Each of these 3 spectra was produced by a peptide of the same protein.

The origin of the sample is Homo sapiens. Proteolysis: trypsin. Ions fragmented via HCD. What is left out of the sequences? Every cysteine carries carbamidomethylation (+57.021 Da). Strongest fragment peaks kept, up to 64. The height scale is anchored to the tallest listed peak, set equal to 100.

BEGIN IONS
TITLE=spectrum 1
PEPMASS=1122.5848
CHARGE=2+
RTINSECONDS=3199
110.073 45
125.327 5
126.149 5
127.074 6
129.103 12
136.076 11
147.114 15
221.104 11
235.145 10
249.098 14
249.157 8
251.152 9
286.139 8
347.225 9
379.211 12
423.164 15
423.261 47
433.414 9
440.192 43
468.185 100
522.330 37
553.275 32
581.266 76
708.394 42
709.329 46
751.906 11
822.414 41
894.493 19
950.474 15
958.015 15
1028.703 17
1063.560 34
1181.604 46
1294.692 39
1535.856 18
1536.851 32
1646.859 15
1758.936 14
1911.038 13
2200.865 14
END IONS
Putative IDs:
1) SDQHIQLQLSAESVGEVYIK, 99%
Peak assignments:
ion	m/z
imm(H)	110.073
y1-H2O	129.103
imm(Y)	136.076
y1	147.114
internal-HI	251.152
internal-VGE	286.139
internal-QHI	379.211
y3	423.261
a4	440.192
b4	468.185
y4	522.330
a5	553.275
b5	581.266
y6	708.394
b6	709.329
b7	822.414
y8	894.493
b8	950.474
b9	1063.560
y11	1181.604
y12	1294.692
y15-NH3	1646.859

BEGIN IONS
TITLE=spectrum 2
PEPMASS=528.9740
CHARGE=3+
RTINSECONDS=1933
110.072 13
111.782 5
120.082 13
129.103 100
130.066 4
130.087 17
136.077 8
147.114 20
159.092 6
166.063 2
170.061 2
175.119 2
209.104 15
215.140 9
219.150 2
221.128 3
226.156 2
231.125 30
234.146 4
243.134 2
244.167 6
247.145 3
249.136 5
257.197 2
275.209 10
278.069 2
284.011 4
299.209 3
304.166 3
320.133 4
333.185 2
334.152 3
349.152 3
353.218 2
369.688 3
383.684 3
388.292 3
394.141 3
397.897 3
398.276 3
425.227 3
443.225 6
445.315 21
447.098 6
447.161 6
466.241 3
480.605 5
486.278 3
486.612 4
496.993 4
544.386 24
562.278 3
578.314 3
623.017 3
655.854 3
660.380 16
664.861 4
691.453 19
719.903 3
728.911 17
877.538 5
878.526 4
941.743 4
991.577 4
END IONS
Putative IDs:
1) KHAEKNWFVGLKK, 99%
Peak assignments:
ion	m/z
imm(H)	110.072
imm(F)	120.082
y1-H2O	129.103
y1-NH3	130.087
y1	147.114
imm(W)	159.092
internal-HA	209.104
internal-FV-CO	219.150
internal-FV	247.145
b2-NH3	249.136
y2-H2O	257.197
y2	275.209
internal-GLK	299.209
internal-FVG	304.166
y3	388.292
internal-VGLK	398.276
internal-AEKN	443.225
y4	445.315
b4	466.241
y12+++	486.278
y12+++ isotope	486.612
y5	544.386
b11++	655.854
y11++	660.380
y6	691.453
b12++	719.903
y12++	728.911
y7	877.538
y8	991.577

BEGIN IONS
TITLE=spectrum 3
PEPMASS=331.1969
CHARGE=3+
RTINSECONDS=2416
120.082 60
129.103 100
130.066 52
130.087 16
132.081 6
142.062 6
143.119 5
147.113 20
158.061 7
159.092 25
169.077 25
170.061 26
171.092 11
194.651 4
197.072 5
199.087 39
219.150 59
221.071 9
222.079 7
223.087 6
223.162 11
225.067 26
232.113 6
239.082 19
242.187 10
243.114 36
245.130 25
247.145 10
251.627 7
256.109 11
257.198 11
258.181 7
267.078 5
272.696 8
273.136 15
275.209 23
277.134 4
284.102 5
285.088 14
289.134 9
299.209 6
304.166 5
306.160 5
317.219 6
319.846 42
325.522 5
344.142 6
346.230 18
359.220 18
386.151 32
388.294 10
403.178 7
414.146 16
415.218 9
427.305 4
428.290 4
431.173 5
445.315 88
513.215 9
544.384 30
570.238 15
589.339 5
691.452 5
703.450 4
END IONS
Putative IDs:
1) NWFVGLKK, 99%
Peak assignments:
ion	m/z
imm(F)	120.082
y1-H2O	129.103
y1-NH3	130.087
y1	147.113
imm(W)	159.092
y3++	194.651
y4++	223.162
y2-H2O	257.198
y2-NH3	258.181
y5++	272.696
a2	273.136
y2	275.209
b2-NH3	284.102
internal-GLK	299.209
internal-FVG	304.166
p-NH3+++	325.522
y6++	346.230
y3	388.294
y4-H2O	427.305
y4-NH3	428.290
b3-NH3	431.173
y4	445.315
y5	544.384
y6	691.452

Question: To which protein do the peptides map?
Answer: Fibroblast growth factor 1 (FGF1, P05230).

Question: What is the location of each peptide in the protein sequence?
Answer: SDQHIQLQLSAESVGEVYIK (53-72), KHAEKNWFVGLKK (116-128), NWFVGLKK (121-128).

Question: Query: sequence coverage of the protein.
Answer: Coverage: 33 of 155 residues, 21%.